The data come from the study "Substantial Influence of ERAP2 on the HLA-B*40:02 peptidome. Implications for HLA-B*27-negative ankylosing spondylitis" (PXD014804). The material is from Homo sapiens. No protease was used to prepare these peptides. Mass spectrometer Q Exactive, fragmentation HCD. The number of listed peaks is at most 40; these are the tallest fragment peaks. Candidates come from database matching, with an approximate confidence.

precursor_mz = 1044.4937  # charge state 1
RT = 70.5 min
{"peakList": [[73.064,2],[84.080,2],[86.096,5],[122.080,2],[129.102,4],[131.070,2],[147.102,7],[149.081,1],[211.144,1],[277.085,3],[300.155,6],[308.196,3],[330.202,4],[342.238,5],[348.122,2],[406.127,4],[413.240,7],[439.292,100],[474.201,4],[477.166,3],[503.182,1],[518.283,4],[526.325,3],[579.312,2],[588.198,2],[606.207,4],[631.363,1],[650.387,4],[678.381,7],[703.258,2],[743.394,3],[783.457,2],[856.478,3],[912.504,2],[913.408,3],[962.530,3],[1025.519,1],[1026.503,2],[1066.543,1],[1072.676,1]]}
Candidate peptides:
#1 AEM[Oxidation]EEPPLL (confident, 99%)
Protein: Phosphatidylinositol-3,5-bisphosphate 3-phosphatase MTMR2 (MTMR2, Q13614) | Location: 71-79 | Order taken from the database: A1-M3, P7-L9
Peak labels: 439.292 -> y4 | 342.238 -> y3 | 86.096 -> imm(L/I) | 606.207 -> b5 | 406.127 -> int(EM[Oxidation]E) | 477.166 -> b4 | 308.196 -> int(PPL) | 277.085 -> int(EM[Oxidation]) | 348.122 -> b3 | 703.258 -> b6 | 588.198 -> b5-H2O | 211.144 -> int(PL) | 503.182 -> int(M[Oxidation]EEP)